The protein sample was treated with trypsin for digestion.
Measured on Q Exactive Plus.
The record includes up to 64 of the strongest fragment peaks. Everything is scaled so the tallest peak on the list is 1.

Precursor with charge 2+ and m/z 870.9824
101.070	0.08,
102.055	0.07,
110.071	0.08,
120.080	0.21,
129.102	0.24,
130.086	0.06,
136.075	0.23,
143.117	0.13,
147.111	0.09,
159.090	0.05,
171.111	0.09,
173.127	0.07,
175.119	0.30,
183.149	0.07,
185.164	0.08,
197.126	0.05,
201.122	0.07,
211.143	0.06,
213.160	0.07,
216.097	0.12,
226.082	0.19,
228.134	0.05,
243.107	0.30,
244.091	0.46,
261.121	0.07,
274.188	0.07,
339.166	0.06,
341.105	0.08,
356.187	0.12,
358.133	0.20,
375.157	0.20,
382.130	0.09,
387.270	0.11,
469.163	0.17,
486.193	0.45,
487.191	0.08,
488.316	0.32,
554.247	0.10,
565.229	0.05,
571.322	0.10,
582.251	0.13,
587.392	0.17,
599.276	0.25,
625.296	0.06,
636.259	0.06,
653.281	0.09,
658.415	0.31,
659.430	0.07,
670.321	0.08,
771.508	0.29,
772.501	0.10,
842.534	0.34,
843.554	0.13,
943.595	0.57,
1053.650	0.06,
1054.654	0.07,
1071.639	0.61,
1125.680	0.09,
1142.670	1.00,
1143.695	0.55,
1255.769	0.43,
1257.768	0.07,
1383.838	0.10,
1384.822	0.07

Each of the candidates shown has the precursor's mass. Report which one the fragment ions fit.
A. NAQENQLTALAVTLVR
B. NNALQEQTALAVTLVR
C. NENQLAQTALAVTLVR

Candidate C. A count of matched b and y ions gives 9 for A, 11 for B and 18 for C.

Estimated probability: 99%
Assignments: 101.07 [imm(Q)], 102.06 [imm(E)], 143.12 [int AV-CO], 171.11 [int AV], 173.13 [int VT-CO], 175.12 [y1], 185.16 [int LV-CO], 201.12 [int VT], 213.16 [int LV], 216.10 [a2], 226.08 [b2-H2O], 243.11 [int NQ], 244.09 [b2], 274.19 [y2], 341.11 [b3-NH3], 358.13 [b3], 387.27 [y3], 469.16 [b4-NH3], 486.19 [b4], 488.32 [y4], 582.25 [b5-NH3], 587.39 [y5], 599.28 [b5], 653.28 [b6-NH3], 658.42 [y6], 670.32 [b6], 771.51 [y7], 842.53 [y8], 943.60 [y9], 1053.65 [y10-H2O], 1054.65 [y10-H2O isotope], 1071.64 [y10], 1125.68 [y11-NH3], 1142.67 [y11], 1255.77 [y12], 1383.84 [y13]